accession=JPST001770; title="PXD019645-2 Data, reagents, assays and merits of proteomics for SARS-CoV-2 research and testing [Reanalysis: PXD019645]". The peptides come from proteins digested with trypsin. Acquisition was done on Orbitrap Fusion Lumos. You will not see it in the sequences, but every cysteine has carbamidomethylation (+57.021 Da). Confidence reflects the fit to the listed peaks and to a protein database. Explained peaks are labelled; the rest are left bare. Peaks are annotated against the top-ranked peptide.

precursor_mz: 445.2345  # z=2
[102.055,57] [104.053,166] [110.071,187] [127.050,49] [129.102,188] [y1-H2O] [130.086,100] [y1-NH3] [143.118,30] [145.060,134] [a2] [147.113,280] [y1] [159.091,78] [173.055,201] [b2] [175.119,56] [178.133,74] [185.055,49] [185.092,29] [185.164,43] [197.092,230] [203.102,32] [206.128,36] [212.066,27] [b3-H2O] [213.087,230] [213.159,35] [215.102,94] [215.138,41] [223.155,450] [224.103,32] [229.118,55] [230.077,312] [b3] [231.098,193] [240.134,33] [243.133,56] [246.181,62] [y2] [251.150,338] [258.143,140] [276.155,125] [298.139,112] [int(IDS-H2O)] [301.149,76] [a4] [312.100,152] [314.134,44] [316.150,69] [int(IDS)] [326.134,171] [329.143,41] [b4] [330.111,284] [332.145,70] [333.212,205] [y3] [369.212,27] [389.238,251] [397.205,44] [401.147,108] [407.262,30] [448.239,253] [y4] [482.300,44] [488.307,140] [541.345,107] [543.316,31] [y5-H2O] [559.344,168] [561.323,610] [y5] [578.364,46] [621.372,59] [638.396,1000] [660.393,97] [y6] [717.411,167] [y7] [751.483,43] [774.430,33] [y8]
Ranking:
  DGGVIDSVK - 99%
Modified residues: none | Elemental formula: C37H64N10O15 | Precursor error: -0.9 ppm | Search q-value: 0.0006 | Residues the ladder does not order: none